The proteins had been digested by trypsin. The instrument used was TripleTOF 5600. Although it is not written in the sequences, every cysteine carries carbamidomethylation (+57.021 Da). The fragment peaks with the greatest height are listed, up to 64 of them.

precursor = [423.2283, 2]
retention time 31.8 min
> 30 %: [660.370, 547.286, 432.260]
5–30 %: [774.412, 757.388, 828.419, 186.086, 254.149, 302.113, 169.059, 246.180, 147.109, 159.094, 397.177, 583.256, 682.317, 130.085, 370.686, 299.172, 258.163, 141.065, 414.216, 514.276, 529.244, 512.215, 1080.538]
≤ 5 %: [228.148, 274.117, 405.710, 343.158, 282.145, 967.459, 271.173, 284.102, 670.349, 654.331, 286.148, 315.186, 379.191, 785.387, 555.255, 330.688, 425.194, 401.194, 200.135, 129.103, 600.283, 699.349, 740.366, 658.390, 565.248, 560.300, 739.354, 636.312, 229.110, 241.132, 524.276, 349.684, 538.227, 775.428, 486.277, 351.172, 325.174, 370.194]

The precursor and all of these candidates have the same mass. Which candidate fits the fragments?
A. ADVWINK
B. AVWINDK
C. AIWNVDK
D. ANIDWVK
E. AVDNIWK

Answer: D

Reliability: very high
Peaks accounted for:
129.103 → y1-H2O
130.085 → y1-NH3
169.059 → b2-NH3
186.086 → b2
246.180 → y2
271.173 → a3
274.117 → internal DW-CO
282.145 → b3-NH3
299.172 → b3
302.113 → internal DW
330.688 → y5++
343.158 → internal NID
432.260 → y3
547.286 → y4
660.370 → y5
682.317 → b6-NH3
699.349 → b6
757.388 → y6-NH3
774.412 → y6